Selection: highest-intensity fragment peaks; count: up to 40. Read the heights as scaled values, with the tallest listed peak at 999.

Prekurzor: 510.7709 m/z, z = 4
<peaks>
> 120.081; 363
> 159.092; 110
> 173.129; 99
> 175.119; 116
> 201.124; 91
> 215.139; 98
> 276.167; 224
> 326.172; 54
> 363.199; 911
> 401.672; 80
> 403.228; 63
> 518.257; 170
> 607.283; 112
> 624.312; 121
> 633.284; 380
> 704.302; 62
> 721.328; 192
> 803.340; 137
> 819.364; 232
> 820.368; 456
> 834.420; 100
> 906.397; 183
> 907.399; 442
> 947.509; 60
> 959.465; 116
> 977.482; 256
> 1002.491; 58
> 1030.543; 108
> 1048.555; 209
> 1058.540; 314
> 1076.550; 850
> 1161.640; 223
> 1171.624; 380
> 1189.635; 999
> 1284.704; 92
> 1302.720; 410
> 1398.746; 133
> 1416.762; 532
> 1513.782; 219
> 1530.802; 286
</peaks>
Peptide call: EITNHRPEVILNNFSTR
Match probability: 0.99
PTMs: none; Monoisotopic mass: 2039.0548 Da; Precursor error: -0.2 ppm; Share of listed intensity explained: 72%; Bond coverage: 9 of 16; Stretches of unproven order: E1-E8
Peak identities:
<peaks>
> 120.081; 363 = immonium F
> 159.092; 110 = unassigned
> 173.129; 99 = unassigned
> 175.119; 116 = y1
> 201.124; 91 = unassigned
> 215.139; 98 = a2
> 276.167; 224 = y2
> 326.172; 54 = b3-H2O
> 363.199; 911 = y3
> 401.672; 80 = unassigned
> 403.228; 63 = unassigned
> 518.257; 170 = unassigned
> 607.283; 112 = y5-NH3
> 624.312; 121 = y5
> 633.284; 380 = unassigned
> 704.302; 62 = unassigned
> 721.328; 192 = y6-NH3
> 803.340; 137 = unassigned
> 819.364; 232 = unassigned
> 820.368; 456 = unassigned
> 834.420; 100 = unassigned
> 906.397; 183 = unassigned
> 907.399; 442 = unassigned
> 947.509; 60 = unassigned
> 959.465; 116 = b8-H2O
> 977.482; 256 = b8
> 1002.491; 58 = unassigned
> 1030.543; 108 = unassigned
> 1048.555; 209 = a9
> 1058.540; 314 = b9-H2O
> 1076.550; 850 = b9
> 1161.640; 223 = a10
> 1171.624; 380 = b10-H2O
> 1189.635; 999 = b10
> 1284.704; 92 = b11-H2O
> 1302.720; 410 = b11
> 1398.746; 133 = b12-H2O
> 1416.762; 532 = b12
> 1513.782; 219 = b13-NH3
> 1530.802; 286 = b13
</peaks>

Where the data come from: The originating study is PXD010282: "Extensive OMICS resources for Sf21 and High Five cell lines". Species in the dataset: Spodoptera frugiperda and Trichoplusia ni. Sample details: strain: High Five; material: cells; extract: tryptic peptides, high pH reversed-phase prefractionated; method: MaxQuant Andromeda peak list, HCD FTMS. The protease used was trypsin. Charge deconvolution was applied to those fragments whose charge was readable.